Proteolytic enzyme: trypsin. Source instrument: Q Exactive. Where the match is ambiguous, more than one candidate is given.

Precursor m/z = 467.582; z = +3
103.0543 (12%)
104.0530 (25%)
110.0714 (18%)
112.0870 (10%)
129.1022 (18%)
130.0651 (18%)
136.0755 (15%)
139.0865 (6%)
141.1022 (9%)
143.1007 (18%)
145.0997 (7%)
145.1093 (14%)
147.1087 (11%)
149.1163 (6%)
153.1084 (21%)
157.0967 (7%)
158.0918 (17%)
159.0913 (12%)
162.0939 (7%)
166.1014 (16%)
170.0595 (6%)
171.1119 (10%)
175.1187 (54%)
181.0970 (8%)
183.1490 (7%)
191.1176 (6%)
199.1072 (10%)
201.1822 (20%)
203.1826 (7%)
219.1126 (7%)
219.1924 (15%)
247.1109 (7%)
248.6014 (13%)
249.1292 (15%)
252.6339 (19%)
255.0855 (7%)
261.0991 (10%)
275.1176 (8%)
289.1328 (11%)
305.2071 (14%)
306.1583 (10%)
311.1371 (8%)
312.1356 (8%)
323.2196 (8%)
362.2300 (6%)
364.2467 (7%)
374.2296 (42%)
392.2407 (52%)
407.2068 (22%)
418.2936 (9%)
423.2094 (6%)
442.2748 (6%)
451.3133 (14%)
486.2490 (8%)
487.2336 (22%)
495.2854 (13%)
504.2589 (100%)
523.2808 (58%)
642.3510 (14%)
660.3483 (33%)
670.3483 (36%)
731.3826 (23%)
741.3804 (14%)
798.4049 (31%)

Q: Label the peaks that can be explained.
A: 175.1187 is y1; 306.1583 is y2; 407.2068 is y3; 504.2589 is y4; 252.6339 is y4²⁺; 660.3483 is y6; 731.3826 is y7; 392.2407 is b1; 523.2808 is b2; 670.3483 is b3; 741.3804 is b4; 798.4049 is b5; 158.0918 is y1-NH3; 289.1328 is y2-NH3; 486.2490 is y4-H2O; 487.2336 is y4-NH3; 364.2467 is a1; 495.2854 is a2; 642.3510 is a3; 129.1022 is int GV-CO; 157.0967 is int GV; 171.1119 is int PT-CO; 181.0970 is int PT-H2O; 191.1176 is int FA-CO; 199.1072 is int PT; 219.1126 is int FA; 104.0530 is immonium M; 112.0870 is immonium R-NH3

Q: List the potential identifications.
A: (itraq8)-SMFAGVPTMR
Est. probability: 0.99

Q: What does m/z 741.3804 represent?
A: For m/z 741.3804, the assignment is b4: the first 4 residues (SMFA), charge 1+.

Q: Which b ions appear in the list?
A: b1, b2, b3, b4 and b5.